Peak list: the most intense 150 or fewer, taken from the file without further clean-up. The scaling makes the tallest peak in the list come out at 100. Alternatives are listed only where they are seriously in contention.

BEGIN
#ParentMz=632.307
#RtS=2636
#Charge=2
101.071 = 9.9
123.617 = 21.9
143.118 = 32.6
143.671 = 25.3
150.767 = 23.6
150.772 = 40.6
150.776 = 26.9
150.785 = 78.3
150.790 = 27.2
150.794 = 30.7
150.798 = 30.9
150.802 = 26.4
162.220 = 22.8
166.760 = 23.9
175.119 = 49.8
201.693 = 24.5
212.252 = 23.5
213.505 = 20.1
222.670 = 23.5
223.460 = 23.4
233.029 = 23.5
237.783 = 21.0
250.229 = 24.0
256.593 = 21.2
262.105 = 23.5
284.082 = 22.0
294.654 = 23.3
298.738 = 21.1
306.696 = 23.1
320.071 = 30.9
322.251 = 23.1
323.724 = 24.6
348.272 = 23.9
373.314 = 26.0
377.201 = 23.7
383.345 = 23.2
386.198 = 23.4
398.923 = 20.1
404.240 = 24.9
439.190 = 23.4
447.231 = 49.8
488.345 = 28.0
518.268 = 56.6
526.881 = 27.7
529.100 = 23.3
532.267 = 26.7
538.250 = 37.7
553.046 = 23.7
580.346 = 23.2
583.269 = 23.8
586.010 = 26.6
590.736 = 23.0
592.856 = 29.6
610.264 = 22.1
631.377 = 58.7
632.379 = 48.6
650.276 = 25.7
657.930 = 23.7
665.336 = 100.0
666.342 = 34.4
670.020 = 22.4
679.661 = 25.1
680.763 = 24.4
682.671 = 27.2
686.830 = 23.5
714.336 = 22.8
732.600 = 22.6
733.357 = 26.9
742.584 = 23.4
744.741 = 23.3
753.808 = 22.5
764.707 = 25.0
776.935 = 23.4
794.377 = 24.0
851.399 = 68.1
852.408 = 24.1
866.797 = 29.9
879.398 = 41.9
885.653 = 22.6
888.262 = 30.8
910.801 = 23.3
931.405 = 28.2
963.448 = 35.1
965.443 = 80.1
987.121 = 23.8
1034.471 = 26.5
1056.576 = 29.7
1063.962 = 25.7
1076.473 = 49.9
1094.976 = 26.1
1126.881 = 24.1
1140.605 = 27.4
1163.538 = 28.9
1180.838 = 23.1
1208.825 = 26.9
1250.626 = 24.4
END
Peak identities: 101.071 imm. Q, 143.118 a2, 175.119 y1, 447.231 y4, 518.268 y5, 538.250 y10-18(2+), 665.336 y6, 666.342 y6 13C, 794.377 y7, 851.399 y8, 852.408 y8 13C, 965.443 y9, 1076.473 y10-17
Peptide call: GLQNGEFASANR
ID confidence: 0.99
PTMs: none | Calculated mass: 1262.6004 Da | Share of listed intensity explained: 22% | Bond coverage: 7 of 11 | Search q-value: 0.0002 | Order not shown by the fragments: G1-Q3, S9-N11

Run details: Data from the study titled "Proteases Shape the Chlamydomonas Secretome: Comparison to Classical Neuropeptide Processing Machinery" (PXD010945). The analysed material came from Chlamydomonas reinhardtii. Conditions of this sample: material: soluble secretome of mating gametes; extract: SDS-PAGE gel slice, tryptic digest. Protease used: trypsin. These spectra were measured on Orbitrap Fusion.